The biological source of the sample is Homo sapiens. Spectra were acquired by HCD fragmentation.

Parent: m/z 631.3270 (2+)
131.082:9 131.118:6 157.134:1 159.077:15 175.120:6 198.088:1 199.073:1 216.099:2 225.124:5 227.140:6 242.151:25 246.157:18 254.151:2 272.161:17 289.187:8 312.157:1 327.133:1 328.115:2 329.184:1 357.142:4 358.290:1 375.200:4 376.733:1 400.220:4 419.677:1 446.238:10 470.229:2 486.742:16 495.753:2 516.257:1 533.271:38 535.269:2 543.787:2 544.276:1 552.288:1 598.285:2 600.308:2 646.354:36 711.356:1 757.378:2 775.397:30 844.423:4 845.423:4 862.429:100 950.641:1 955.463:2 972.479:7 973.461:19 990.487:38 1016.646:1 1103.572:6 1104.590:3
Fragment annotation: y1+ (175.12), y2+ (246.16), y3+ (375.20), y4+ (446.24), y5+ (533.27), y6+ (646.35), y7+ (775.40), y8+ (862.43), y9+ (990.49), y9++ (495.75), y10+ (1103.57), y10++ (552.29), b2+ (159.08), b3+ (272.16), b4+ (400.22), y8-H2O+ (844.42), y9-H2O+ (972.48), y9-NH3+ (973.46), y9-H2O++ (486.74), b3-H2O+ (254.15), b5-NH3+ (470.23), b6-H2O+ (598.29), a2+ (131.08), int(QS-H2O) (198.09), int(QS) (216.10), int(LQ) (242.15), int(LQS) (329.18), y8-H2O+ isotope (845.42)
What it could be:
* SALQSELSAEAR 99%
Chemical formula: C51H88N16O21; Error: +6.7 ppm; From protein: Protein tyrosine phosphatase domain-containing protein 1 (PTPDC1, A2A3K4); Position in protein: 578-589; Neutral mass: 1260.639 Da